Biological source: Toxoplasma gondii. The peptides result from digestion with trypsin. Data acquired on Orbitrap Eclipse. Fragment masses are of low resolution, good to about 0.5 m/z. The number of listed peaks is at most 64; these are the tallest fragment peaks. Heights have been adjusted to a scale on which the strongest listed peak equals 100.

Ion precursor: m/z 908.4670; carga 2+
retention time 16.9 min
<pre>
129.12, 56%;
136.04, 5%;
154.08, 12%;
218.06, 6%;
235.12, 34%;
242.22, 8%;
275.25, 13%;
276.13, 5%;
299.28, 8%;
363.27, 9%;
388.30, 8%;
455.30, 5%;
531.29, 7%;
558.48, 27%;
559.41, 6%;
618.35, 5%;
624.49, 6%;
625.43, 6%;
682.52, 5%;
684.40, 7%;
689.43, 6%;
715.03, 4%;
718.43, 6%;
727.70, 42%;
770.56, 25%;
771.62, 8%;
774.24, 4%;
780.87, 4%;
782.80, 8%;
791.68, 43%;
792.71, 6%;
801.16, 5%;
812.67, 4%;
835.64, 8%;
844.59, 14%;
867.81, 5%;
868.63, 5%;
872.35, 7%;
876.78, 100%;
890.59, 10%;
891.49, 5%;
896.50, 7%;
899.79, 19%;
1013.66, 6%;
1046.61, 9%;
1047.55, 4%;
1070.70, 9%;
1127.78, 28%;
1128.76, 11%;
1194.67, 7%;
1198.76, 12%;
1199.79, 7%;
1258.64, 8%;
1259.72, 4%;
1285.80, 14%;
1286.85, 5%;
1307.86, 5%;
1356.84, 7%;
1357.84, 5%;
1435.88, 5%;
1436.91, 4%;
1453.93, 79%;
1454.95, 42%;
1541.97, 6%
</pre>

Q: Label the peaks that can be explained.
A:
y1-H2O	129.12
b2	235.12
y2	275.25
b3	363.27
y3	388.30
b5	531.29
y5	558.48
y5 isotope	559.41
b6	618.35
b7	689.43
a8	718.43
y16²⁺	727.70
y7	770.56
y7 isotope	771.62
y17²⁺	791.68
precursor-H2O²⁺	899.79
y10	1013.66
b12	1046.61
b12 isotope	1047.55
y11	1070.70
y12	1127.78
y12 isotope	1128.76
y13	1198.76
y13 isotope	1199.79
b14	1258.64
b14 isotope	1259.72
y14	1285.80
y14 isotope	1286.85
y15	1356.84
y15 isotope	1357.84
y16-H2O	1435.88
y16	1453.93
y16 isotope	1454.95
b17	1541.97

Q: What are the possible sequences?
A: SM[Oxidation]KPASAGGGGEPDGLLKK (99%)

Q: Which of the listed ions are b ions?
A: b2, b3, b5, b6, b7, b12, b14 and b17.

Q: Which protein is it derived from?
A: Superoxide dismutase [Fe] (SOD2, A0A125YNW0), residues 164 to 182.

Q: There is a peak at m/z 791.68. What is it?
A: m/z 791.68, ion y17²⁺, the last 17 residues (KPASAGGGGEPDGLLKK), charge 2+.

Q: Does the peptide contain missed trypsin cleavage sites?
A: 1; cleavage was missed after K18.